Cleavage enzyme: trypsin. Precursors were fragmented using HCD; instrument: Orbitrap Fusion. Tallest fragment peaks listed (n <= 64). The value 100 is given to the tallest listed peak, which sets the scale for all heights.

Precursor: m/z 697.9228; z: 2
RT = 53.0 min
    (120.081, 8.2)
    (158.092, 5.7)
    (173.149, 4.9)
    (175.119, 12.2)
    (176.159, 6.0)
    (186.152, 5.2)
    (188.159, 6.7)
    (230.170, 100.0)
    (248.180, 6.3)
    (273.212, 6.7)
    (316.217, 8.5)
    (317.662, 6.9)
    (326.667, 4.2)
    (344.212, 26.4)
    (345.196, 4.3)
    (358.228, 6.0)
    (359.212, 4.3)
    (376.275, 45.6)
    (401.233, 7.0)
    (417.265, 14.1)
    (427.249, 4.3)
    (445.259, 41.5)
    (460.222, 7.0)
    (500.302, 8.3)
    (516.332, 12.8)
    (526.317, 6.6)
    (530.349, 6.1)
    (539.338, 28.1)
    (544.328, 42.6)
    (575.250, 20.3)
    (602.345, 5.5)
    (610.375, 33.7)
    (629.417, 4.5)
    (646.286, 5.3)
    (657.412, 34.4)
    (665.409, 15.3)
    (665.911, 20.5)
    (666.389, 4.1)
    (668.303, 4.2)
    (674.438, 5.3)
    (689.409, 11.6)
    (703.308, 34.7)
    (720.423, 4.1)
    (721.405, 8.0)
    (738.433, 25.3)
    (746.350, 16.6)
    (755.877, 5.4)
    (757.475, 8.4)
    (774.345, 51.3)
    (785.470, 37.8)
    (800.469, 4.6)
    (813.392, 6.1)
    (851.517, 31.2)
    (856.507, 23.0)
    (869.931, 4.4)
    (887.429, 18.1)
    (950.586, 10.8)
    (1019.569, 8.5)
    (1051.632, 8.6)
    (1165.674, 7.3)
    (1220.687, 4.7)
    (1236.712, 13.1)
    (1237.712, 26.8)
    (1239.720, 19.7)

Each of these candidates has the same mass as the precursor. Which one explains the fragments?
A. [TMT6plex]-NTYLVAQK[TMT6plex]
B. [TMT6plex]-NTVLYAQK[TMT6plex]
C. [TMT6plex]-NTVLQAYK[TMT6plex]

Choose C, [TMT6plex]-NTVLQAYK[TMT6plex].

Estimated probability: 0.99
Annotation:
mz,ion
376.275,y1+
539.338,y2+
610.375,y3+
738.433,y4+
851.517,y5+
950.586,y6+
1051.632,y7+
526.317,y7++
344.212,b1+
445.259,b2+
544.328,b3+
657.412,b4+
785.470,b5+
856.507,b6+
1019.569,b7+
720.423,y4-H2O+
721.405,y4-NH3+
427.249,b2-H2O+
316.217,a1+
417.265,a2+
516.332,a3+
629.417,a4+
757.475,a5+
689.409,prec-NH3++
230.170,whole tag